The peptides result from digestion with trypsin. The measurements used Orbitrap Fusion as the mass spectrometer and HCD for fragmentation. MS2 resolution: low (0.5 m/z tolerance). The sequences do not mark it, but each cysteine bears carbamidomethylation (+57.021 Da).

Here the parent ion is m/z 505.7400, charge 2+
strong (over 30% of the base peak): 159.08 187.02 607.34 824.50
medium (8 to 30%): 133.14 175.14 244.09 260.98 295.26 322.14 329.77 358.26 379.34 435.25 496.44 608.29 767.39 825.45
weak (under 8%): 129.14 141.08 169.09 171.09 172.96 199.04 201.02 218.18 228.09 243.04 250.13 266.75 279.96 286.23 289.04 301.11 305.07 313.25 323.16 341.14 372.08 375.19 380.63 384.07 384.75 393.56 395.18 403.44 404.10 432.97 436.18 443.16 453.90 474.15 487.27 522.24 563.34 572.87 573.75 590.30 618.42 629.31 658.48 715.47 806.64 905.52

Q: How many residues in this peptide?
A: The peptide is 9 residues long.

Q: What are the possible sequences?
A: DAGCTALFR
Assignment confidence: 0.99
Lower-ranked matches: n/a

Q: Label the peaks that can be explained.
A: y1 (175.14); y2 (322.14); y3 (435.25); y5 (607.34); y6 (767.39); y7 (824.50); b2 (187.02); b3 (244.09); b4 (404.10); y5-NH3 (590.30); y5-H2O 2+ (295.26); b2-H2O (169.09); a2 (159.08); y3 iso1 (436.18); y5 iso1 (608.29); y7 iso1 (825.45)

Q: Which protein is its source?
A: Uncharacterized protein (BK022_05800, A0A1S1P321), residues 74 to 82.